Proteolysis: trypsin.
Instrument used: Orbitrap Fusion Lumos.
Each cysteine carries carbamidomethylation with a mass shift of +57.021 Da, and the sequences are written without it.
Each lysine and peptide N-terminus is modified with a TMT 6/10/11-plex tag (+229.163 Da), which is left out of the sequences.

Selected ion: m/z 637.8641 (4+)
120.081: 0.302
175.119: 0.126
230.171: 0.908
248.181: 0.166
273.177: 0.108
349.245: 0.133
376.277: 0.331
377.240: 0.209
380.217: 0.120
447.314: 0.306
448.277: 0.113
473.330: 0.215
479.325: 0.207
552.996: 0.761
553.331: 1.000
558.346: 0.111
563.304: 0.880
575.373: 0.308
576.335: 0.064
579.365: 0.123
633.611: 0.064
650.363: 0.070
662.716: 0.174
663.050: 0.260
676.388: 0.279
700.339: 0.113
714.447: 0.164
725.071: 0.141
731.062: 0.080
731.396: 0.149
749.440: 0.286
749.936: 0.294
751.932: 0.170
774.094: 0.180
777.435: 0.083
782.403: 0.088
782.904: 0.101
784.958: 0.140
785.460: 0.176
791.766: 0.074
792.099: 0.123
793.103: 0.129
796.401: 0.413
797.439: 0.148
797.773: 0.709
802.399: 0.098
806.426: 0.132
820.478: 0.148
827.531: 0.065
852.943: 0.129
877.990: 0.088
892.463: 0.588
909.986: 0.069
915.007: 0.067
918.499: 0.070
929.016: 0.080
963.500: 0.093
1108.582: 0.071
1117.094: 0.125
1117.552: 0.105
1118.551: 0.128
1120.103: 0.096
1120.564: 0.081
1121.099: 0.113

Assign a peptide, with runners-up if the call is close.
FADLTDAASRNAELLRQAK, confident

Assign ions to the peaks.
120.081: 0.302 [Imm-F]
175.119: 0.126 [none]
230.171: 0.908 [tag ion]
248.181: 0.166 [none]
273.177: 0.108 [none]
349.245: 0.133 [a1]
376.277: 0.331 [y1]
377.240: 0.209 [b1]
380.217: 0.120 [none]
447.314: 0.306 [y2]
448.277: 0.113 [b2]
473.330: 0.215 [none]
479.325: 0.207 [y6^2]
552.996: 0.761 [y13^3]
553.331: 1.000 [y13^3 isotope]
558.346: 0.111 [y3-NH3]
563.304: 0.880 [b3]
575.373: 0.308 [y3]
576.335: 0.064 [none]
579.365: 0.123 [y8^2]
633.611: 0.064 [prec-NH3^4]
650.363: 0.070 [none]
662.716: 0.174 [y16^3]
663.050: 0.260 [y16^3 isotope]
676.388: 0.279 [b4]
700.339: 0.113 [none]
714.447: 0.164 [none]
725.071: 0.141 [none]
731.062: 0.080 [none]
731.396: 0.149 [none]
749.440: 0.286 [y11-NH3^2]
749.936: 0.294 [y11-NH3^2 isotope]
751.932: 0.170 [none]
774.094: 0.180 [none]
777.435: 0.083 [b5]
782.403: 0.088 [none]
782.904: 0.101 [none]
784.958: 0.140 [y12-NH3^2]
785.460: 0.176 [y12-NH3^2 isotope]
791.766: 0.074 [none]
792.099: 0.123 [none]
793.103: 0.129 [none]
796.401: 0.413 [b13^2]
797.439: 0.148 [none]
797.773: 0.709 [none]
802.399: 0.098 [none]
806.426: 0.132 [none]
820.478: 0.148 [y13-NH3^2]
827.531: 0.065 [y5-NH3]
852.943: 0.129 [b14^2]
877.990: 0.088 [y14-NH3^2]
892.463: 0.588 [b6]
909.986: 0.069 [none]
915.007: 0.067 [none]
918.499: 0.070 [none]
929.016: 0.080 [none]
963.500: 0.093 [b7]
1108.582: 0.071 [none]
1117.094: 0.125 [none]
1117.552: 0.105 [none]
1118.551: 0.128 [none]
1120.103: 0.096 [none]
1120.564: 0.081 [none]
1121.099: 0.113 [none]

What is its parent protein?
Glial fibrillary acidic protein (Gfap, P03995), residues 258 to 276.

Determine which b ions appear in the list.
b1, b2, b3, b4, b5, b6, b7, b13 and b14.